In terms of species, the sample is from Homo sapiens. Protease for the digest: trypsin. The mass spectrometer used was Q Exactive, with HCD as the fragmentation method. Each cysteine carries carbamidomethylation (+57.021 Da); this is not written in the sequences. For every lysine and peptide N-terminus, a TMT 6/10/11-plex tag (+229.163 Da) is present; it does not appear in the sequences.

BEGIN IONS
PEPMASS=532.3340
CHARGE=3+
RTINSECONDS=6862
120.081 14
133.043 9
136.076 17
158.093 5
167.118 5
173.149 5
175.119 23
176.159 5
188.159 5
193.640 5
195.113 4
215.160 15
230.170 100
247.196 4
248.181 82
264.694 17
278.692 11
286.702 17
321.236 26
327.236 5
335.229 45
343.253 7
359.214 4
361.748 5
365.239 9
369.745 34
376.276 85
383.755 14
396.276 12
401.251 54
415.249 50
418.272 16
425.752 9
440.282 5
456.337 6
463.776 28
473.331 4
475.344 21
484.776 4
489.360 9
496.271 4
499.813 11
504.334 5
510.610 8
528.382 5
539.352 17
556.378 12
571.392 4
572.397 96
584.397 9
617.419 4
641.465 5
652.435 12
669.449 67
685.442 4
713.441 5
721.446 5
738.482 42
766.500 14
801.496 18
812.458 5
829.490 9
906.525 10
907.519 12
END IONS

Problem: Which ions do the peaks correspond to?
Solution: 376.276: y1; 475.344: y2; 572.397: y3; 286.702: y3^2+; 766.500: y5; 383.755: y5^2+; 193.640: b1^2+; 556.378: b3; 278.692: b3^2+; 829.490: b5; 415.249: b5^2+; 463.776: b6^2+; 440.282: b2-NH3; 539.352: b3-NH3; 652.435: b4-NH3; 812.458: b5-NH3; 528.382: a3; 801.496: a5; 167.118: internal PP-CO; 195.113: internal PP; 133.043: imm. C(cam); 230.170: cleaved tag

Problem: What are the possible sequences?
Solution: RAVLCPPPVK (confidence 99%)

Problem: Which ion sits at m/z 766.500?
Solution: For m/z 766.500, the assignment is y5: the last 5 residues (PPPVK), charge 1+.

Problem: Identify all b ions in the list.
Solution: b1, b3, b5 and b6.